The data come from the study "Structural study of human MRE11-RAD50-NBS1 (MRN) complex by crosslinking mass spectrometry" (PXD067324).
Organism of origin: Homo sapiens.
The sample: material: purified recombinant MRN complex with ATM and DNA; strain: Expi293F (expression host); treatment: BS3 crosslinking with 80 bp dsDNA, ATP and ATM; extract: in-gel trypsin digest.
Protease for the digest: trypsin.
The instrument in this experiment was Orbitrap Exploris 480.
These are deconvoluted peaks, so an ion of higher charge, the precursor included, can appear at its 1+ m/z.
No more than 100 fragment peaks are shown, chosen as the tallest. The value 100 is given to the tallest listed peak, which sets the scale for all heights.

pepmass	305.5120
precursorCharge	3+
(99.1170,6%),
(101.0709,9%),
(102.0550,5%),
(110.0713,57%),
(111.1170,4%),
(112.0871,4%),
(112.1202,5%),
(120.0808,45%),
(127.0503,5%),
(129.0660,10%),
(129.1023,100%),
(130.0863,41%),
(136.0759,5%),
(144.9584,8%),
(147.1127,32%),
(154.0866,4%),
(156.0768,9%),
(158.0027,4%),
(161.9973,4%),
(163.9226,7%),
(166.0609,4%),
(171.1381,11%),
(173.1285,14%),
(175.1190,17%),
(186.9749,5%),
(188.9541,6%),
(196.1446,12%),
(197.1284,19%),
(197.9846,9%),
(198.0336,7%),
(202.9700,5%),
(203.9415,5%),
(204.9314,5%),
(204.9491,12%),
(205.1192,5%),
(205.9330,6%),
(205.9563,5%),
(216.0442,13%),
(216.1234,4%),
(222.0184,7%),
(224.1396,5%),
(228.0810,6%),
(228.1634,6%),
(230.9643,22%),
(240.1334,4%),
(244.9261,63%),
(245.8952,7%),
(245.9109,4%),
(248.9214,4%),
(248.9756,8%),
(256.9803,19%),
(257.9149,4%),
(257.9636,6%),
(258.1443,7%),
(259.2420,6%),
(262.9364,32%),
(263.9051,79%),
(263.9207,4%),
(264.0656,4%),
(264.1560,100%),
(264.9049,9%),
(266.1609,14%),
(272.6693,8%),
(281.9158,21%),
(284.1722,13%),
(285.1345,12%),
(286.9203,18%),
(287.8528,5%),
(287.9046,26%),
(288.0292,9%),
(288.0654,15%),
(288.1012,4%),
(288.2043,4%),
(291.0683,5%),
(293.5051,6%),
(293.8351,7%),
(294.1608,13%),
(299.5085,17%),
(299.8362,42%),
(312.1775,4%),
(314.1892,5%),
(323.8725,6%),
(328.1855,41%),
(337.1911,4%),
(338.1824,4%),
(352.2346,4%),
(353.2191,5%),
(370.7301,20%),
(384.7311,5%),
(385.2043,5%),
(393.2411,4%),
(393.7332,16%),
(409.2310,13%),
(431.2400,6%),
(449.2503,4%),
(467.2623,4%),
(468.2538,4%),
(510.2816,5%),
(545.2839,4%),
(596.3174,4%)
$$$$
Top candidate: QIKNFHK, near certain, 99%
Mods: none
Explained intensity: 32%
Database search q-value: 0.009
From protein: DNA repair protein RAD50 (RAD50, Q92878)
Protein's organism: Homo sapiens
Precursor neutral mass: 913.514 Da
Annotation: 101.07: a1, 110.07: H immonium, 120.08: F immonium, 129.10: y1-H2O, 130.09: y1-NH3, 147.11: y1, 216.12: y3++, 224.14: b2-H2O, 266.16: y2-H2O, 284.17: y2, 299.51: precursor-H2O+++, 299.84: precursor-NH3+++, 337.19: y5++, 352.23: b3-H2O, 353.22: b3-NH3, 393.73: y6++, 431.24: y3, 467.26: b4-NH3, 545.28: y4